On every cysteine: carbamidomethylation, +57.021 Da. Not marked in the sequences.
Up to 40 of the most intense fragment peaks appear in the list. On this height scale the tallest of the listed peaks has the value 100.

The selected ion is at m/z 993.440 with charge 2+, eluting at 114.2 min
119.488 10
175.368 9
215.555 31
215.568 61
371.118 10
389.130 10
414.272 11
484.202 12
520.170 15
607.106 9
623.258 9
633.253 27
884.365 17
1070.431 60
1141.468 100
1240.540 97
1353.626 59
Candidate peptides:
1. MSEGDIIVAGENFGCGSSR, probability 0.90
Bond coverage: 7 of 18; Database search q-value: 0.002
Peak identities:
389.130	int. SEGD
520.170	b5+
623.258	y6+
633.253	b6+
884.365	y8+
1070.431	y10+
1141.468	y11+
1240.540	y12+
1353.626	y13+

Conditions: Experimental condition: organism: microbial mat metagenome (Epsilon- and Gammaproteobacteria); material: filamentous microbial biofilm; setting: shallow-water marine gas vent, about 3 m depth; extract: total protein, Laemmli buffer and urea, in-gel trypsin digest; method: label-free nanoLC-MS/MS, C18, Q Exactive HF, data-dependent acquisition. Proteins were cut into peptides with trypsin.